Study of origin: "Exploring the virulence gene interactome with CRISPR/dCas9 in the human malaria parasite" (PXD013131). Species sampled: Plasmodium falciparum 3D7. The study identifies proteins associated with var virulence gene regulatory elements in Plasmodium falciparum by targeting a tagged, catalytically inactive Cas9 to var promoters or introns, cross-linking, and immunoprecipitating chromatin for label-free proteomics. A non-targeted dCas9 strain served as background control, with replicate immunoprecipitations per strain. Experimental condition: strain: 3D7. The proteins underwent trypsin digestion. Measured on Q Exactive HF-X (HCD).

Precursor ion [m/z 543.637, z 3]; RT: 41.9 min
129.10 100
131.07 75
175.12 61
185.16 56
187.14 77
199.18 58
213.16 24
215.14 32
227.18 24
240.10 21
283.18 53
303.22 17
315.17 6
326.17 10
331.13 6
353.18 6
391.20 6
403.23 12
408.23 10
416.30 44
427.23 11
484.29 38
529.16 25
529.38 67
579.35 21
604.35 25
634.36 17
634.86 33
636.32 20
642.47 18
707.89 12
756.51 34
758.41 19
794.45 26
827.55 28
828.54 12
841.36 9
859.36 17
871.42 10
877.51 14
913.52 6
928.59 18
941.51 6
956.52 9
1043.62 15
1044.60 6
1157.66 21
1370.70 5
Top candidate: LTEQNDTANIILKR
Posterior probability: 0.99
Monoisotopic mass: 1627.8893 Da | Explained intensity: 51% | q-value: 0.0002 | Observed mass: 1627.889 Da | Order not shown by the fragments: E3-Q4
What each peak is:
129.10 100 unassigned
131.07 75 unassigned
175.12 61 y1
185.16 56 unassigned
187.14 77 a2
199.18 58 int II-CO
213.16 24 unassigned
215.14 32 b2
227.18 24 int II
240.10 21 unassigned
283.18 53 unassigned
303.22 17 y2
315.17 6 unassigned
326.17 10 b3-H2O
331.13 6 int NDT
353.18 6 unassigned
391.20 6 unassigned
403.23 12 unassigned
408.23 10 unassigned
416.30 44 y3
427.23 11 unassigned
484.29 38 unassigned
529.16 25 unassigned
529.38 67 y4
579.35 21 y10^2
604.35 25 unassigned
634.36 17 y11-H2O^2
634.86 33 y11-NH3^2
636.32 20 unassigned
642.47 18 y5
707.89 12 y12^2
756.51 34 y6
758.41 19 y13^2
794.45 26 unassigned
827.55 28 y7
828.54 12 unassigned
841.36 9 unassigned
859.36 17 unassigned
871.42 10 unassigned
877.51 14 unassigned
913.52 6 unassigned
928.59 18 y8
941.51 6 unassigned
956.52 9 unassigned
1043.62 15 y9
1044.60 6 unassigned
1157.66 21 y10
1370.70 5 unassigned